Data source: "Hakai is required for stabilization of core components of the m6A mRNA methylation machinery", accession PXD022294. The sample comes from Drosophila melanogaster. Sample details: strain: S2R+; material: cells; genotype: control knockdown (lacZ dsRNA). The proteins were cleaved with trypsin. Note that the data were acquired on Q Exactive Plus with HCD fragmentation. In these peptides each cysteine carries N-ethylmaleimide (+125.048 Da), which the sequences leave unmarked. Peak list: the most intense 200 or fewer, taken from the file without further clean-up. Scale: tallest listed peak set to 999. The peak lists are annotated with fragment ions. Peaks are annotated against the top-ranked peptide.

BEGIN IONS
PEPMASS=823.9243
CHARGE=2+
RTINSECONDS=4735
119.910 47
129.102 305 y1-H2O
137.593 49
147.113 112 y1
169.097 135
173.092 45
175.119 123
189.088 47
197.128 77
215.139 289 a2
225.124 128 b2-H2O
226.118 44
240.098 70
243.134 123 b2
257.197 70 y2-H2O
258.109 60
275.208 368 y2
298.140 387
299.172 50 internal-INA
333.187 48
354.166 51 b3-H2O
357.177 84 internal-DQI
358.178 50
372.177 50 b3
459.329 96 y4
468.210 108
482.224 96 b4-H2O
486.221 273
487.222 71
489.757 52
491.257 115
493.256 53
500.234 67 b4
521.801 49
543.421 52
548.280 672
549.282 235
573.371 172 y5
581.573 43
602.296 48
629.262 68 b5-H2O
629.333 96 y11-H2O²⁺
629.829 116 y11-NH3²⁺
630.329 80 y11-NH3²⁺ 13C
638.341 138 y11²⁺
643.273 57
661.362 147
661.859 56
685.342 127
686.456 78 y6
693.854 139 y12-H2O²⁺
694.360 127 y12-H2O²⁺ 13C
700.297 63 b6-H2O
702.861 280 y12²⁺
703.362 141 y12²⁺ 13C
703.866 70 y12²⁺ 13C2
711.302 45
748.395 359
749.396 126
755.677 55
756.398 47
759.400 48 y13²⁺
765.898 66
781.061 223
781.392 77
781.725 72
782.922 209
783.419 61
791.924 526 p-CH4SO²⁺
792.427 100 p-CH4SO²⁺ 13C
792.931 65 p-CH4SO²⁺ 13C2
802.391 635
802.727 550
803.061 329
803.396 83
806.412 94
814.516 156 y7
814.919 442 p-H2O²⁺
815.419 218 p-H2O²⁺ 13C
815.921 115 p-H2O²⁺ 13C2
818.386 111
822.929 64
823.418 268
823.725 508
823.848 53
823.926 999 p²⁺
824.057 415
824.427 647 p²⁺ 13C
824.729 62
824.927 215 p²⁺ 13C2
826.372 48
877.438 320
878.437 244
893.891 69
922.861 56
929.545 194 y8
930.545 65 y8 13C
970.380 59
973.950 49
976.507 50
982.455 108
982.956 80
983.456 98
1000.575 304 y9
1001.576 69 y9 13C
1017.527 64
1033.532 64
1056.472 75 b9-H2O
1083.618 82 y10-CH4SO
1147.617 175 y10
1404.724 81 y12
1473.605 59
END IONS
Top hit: EIEQM(ox)ADQINAIKK
Reliability: confident
Close rivals: none
Precursor mass error: -0.3 ppm; Bond coverage: 12 of 13; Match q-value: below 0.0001; Residues the ladder does not order: A11-I12